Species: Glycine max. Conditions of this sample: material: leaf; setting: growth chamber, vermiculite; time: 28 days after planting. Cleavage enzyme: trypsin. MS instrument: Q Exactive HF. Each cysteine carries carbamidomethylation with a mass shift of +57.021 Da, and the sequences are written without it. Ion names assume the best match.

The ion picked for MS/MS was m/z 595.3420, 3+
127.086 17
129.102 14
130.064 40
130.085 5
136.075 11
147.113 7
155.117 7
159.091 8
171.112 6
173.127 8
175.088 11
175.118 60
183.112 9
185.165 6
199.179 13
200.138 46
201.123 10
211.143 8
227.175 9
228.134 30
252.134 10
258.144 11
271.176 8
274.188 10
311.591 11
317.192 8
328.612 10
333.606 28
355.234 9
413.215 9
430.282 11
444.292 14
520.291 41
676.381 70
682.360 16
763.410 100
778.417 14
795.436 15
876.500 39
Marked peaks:
mz,ion
173.13,int(LS-CO)
175.12,y(1)
183.11,int(LS-H2O)
199.18,int(LL-CO)
200.14,a(2)
201.12,int(LS)
227.18,int(LL)
228.13,b(2)
252.13,y(4)-NH3++
258.14,int(LSG)
271.18,a(3)
413.22,b(4)
520.29,y(4)
676.38,y(6)
682.36,b(7)
763.41,y(7)
778.42,b(8)-NH3
795.44,b(8)
876.50,y(8)
Likeliest peptide: NLANPTALLLSGVTMLR - 0.99
Elemental formula: C78H138N22O23S
Calculated mass: 1783.0026 Da
Matched intensity: 68%
Bond coverage: 9 of 16
Precursor neutral mass: 1783.004 Da
Order not fixed by the main ion series: N1-L2, A3-N4, P5-A7, G12-V13, T14-L16